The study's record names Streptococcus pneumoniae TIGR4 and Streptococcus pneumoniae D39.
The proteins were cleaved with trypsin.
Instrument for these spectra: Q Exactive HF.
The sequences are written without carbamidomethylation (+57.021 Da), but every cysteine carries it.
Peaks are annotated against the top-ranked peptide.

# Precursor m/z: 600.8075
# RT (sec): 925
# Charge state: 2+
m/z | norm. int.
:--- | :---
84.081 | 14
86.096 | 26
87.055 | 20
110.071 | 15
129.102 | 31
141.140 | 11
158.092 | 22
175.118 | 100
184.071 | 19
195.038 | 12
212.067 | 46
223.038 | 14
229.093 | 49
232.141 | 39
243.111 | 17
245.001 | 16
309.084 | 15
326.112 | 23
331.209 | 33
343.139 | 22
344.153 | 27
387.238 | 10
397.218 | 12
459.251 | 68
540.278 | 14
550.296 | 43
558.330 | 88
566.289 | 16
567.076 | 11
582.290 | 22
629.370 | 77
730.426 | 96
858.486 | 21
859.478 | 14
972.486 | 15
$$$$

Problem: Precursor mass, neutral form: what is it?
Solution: 1199.600 Da, the result of (m/z minus 1.00728) times 2.

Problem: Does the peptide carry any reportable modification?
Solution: No modifications to list.

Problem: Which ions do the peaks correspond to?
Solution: 175.118: y1, 232.141: y2, 331.209: y3, 558.330: y6, 629.370: y7, 730.426: y8, 858.486: y9, 229.093: b2, 343.139: b3, 158.092: y1-NH3, 212.067: b2-NH3, 326.112: b3-NH3, 87.055: a1, 243.111: internal NQ, 86.096: immonium L/I

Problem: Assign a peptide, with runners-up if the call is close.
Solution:
  NNNQTAGGIVGR (very high, 99%)

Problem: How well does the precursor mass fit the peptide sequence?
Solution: The deviation from the calculated m/z of 600.8076 is -0.2 ppm.

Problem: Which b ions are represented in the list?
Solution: b2 and b3.

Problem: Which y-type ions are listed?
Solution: y1, y2, y3, y6, y7, y8 and y9.